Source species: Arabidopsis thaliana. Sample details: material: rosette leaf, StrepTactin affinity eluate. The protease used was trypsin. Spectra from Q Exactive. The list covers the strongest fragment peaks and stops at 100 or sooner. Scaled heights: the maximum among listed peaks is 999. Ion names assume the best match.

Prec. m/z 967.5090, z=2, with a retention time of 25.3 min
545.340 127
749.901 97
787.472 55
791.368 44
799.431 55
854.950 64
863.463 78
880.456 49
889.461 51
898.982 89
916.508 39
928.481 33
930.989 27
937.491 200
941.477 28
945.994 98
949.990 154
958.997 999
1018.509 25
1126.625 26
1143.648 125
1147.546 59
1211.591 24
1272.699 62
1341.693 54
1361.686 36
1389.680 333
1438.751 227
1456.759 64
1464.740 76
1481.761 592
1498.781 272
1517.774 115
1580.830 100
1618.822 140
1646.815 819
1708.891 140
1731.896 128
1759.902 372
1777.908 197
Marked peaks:
- y4, 545.340
- y6 +LE, 787.472
- y7 +E, 916.508
- y9 +AR, 1143.648
- y10 +E, 1272.699
- y12 +PE, 1498.781
- y12++, 749.901
- y13++ +V, 799.431
- y14++ +Q, 863.463
- y15++ +A, 898.982
- b7, 791.368
- b9 +AR, 1018.509
- b10 +E, 1147.546
- b12 +LE, 1389.680
- b13 +K, 1517.774
- b14 +E, 1646.815
- b15 +L, 1759.902
- b15++, 880.456
- y9-NH3, 1126.625
- y12-NH3, 1481.761
- y13-NH3, 1580.830
- y14-NH3, 1708.891
- y14-NH3++, 854.950
- a12, 1361.686
- a14, 1618.822
- a15, 1731.896
- prec-NH3++, 958.997
Candidates, best first:
1. HAQVPEEARELEKELR 0.99
Modifications: none; Formula: C82H136N26O28; Error: +0.9 ppm; Explained intensity: 80%; Cleavages seen: 12 of 15; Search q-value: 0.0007; Source protein: Chaperone protein ClpC1, chloroplastic (CLPC1, Q9FI56); Position in protein: 500-515; Precursor neutral mass: 1933.003 Da; Stretches of unproven order: P5-E6, A8-R9, L11-E12